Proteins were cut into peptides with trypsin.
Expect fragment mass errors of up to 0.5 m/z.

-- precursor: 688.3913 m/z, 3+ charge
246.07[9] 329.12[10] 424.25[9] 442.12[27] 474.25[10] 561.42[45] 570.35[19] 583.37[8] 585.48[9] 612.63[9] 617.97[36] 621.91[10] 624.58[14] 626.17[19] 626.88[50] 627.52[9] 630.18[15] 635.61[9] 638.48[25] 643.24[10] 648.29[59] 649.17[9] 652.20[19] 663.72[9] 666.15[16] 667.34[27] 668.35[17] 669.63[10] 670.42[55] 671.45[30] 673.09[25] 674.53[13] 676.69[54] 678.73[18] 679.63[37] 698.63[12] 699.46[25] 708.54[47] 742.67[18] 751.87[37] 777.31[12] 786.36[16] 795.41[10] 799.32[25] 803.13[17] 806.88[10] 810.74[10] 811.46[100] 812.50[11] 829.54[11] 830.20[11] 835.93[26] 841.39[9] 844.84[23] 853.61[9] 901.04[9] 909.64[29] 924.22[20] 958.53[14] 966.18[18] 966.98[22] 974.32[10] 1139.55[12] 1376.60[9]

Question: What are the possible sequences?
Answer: LNTIPLFVQLLYSSVENI
Confidence in the match: almost certain, 99%
Could also be: none close

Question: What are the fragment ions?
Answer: 246.07 is y2, 329.12 is b3, 442.12 is b4, 474.25 is y4, 561.42 is b10-H2O++ or y5, 570.35 is b10++, 617.97 is b11-H2O++, 626.88 is b11++, 630.18 is y6-H2O, 648.29 is y6, 649.17 is y6 isotope, 652.20 is b6, 699.46 is b12-H2O++, 708.54 is b12++, 751.87 is b13++, 786.36 is b14-H2O++, 795.41 is b14++, 799.32 is b7, 811.46 is y7, 812.50 is y7 isotope, 835.93 is b15-H2O++, 844.84 is b15++, 909.64 is b16++, 924.22 is y8, 1139.55 is b10

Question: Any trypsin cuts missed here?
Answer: There are none.

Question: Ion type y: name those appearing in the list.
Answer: y2, y4, y6, y7 and y8.